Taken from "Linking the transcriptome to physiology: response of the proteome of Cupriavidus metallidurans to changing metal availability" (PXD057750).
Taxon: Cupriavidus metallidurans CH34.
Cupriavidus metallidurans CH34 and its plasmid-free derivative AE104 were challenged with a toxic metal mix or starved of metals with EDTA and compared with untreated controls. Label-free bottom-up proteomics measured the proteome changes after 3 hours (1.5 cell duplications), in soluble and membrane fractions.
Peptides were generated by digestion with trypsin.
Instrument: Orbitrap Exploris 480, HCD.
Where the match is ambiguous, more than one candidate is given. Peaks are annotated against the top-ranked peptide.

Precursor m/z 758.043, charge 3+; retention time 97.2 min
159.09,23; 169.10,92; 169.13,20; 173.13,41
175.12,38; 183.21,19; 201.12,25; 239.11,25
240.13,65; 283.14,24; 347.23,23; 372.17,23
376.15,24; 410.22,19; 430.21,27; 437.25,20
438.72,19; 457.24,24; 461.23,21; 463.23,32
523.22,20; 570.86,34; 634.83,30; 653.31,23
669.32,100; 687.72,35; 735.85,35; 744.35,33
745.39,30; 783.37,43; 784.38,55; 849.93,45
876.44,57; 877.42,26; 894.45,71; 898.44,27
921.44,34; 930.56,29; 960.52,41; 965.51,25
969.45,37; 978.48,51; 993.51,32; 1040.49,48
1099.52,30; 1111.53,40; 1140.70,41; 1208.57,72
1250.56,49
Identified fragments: [(457.24, "y_3 +YFK"), (669.32, "y_5 +PD"), (783.37, "y_6 +N"), (969.45, "y_7 +W"), (1040.49, "y_8 +A"), (1111.53, "y_9 +A"), (1208.57, "y_10 +P"), (894.45, "b_9"), (993.51, "b_10 +V"), (745.39, "b_15^2"), (876.44, "b_9-H2O"), (877.42, "b_9-NH3"), (438.72, "b_9-H2O^2"), (240.13, "internal APA"), (372.17, "internal AWN"), (376.15, "internal PDY"), (159.09, "Imm-W")]
Candidates, best first:
- QLHGLNSSGVAPAAWNPDYFK	0.90
Intensity explained: 41%
Cleavages seen: 9 of 20